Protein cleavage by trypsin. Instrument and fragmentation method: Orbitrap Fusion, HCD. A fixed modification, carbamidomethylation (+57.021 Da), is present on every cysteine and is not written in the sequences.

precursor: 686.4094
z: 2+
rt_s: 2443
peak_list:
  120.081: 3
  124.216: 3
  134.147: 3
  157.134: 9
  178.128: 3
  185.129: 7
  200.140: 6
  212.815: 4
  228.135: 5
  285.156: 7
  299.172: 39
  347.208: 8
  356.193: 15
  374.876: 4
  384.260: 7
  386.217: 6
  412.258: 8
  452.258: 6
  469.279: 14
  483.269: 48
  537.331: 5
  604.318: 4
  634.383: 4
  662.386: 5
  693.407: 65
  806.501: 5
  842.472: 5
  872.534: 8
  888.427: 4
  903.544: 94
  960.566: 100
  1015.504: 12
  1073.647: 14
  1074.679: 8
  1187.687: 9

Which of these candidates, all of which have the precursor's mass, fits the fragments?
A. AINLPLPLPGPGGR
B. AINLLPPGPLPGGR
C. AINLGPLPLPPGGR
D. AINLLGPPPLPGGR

C = AINLGPLPLPPGGR. How many b and y ions match? 8 for A, 8 for B, 13 for C and 10 for D.

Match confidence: 99%
Peak annotations: {"a2": 157.134, "b2": 185.129, "int(IN-CO)": 200.140, "int(IN)": 228.135, "int(NLG)": 285.156, "b3": 299.172, "y7(2+)": 347.208, "a4": 384.260, "y4": 386.217, "b4": 412.258, "b5": 469.279, "y5": 483.269, "y11(2+)": 537.331, "b7-NH3": 662.386, "y7": 693.407, "b9-NH3": 872.534, "y9": 903.544, "y10": 960.566, "y11": 1073.647, "y12": 1187.687}